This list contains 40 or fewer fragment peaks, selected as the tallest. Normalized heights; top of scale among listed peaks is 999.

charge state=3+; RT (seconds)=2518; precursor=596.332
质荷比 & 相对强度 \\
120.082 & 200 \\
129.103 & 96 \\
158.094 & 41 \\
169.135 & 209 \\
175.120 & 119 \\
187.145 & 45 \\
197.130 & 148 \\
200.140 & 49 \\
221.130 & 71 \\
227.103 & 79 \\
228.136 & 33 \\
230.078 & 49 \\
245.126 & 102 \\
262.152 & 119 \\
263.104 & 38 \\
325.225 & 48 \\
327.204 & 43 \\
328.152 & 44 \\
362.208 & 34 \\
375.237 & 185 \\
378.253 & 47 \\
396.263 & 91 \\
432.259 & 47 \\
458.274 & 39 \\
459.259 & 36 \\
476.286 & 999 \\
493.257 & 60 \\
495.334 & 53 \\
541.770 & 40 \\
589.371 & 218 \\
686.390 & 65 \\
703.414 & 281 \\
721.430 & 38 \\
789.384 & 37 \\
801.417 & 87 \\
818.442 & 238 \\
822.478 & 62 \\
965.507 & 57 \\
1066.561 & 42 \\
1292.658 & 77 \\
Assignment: VPVKAPETFDNITISR (0.99)
Chemical formula: C80H131N21O25
Cleavages seen: 11 of 15
Neutral mass: 1785.974 Da
Fragment matches: imm(F) (120.082), y1-NH3 (158.094), a2 (169.135), y1 (175.120), b2 (197.130), internal KA (200.140), internal PE (227.103), internal NI (228.136), internal DN (230.078), y2-NH3 (245.126), y2 (262.152), internal FD (263.104), internal PVK (325.225), internal PET (328.152), y3 (375.237), internal PVKA (396.263), y4-H2O (458.274), y4-NH3 (459.259), y4 (476.286), b5 (495.334), y5 (589.371), y6-NH3 (686.390), y6 (703.414), b7 (721.430), y7-NH3 (801.417), y7 (818.442), b8 (822.478), y8 (965.507), y9 (1066.561), y11 (1292.658)

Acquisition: This one is from Homo sapiens. The spectra were recorded with HCD fragmentation.